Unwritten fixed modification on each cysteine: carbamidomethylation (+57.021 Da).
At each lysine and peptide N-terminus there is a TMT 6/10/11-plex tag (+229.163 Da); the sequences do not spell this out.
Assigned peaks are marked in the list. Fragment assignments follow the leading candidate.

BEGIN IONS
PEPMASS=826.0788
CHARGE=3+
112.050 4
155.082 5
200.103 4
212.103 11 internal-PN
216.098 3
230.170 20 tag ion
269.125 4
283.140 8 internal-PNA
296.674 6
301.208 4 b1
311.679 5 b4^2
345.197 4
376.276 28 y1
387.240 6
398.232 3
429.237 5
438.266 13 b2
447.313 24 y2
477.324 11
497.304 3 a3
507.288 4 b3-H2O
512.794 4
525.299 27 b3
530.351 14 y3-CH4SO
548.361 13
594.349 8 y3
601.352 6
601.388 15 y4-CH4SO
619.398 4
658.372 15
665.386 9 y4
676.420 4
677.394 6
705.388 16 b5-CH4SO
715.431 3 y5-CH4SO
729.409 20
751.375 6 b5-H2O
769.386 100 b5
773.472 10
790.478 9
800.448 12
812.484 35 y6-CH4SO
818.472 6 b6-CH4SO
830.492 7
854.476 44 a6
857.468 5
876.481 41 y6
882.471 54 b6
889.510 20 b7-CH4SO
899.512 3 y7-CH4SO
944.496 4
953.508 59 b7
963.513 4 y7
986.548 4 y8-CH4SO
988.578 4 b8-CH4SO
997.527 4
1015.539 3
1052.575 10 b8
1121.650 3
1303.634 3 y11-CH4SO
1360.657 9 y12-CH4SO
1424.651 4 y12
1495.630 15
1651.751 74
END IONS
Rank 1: AHSPM[Oxidation]IAVGSDDSSPNAM[Oxidation]AK (confident)
Elemental formula: C97[13C]8H172N26[15N]2O36S2
Explained intensity: 70%
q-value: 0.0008
Protein: Nucleoporin SEH1 (SEH1L, Q96EE3)
Organism: Homo sapiens
Neutral mass: 2475.215 Da

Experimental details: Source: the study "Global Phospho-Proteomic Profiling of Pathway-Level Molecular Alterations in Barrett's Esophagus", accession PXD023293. The biological material was derived from Homo sapiens. Enzyme: trypsin. Spectrometer: Q Exactive HF-X. Multiply charged fragments may be listed at their singly charged m/z, since the data were charge-deconvoluted.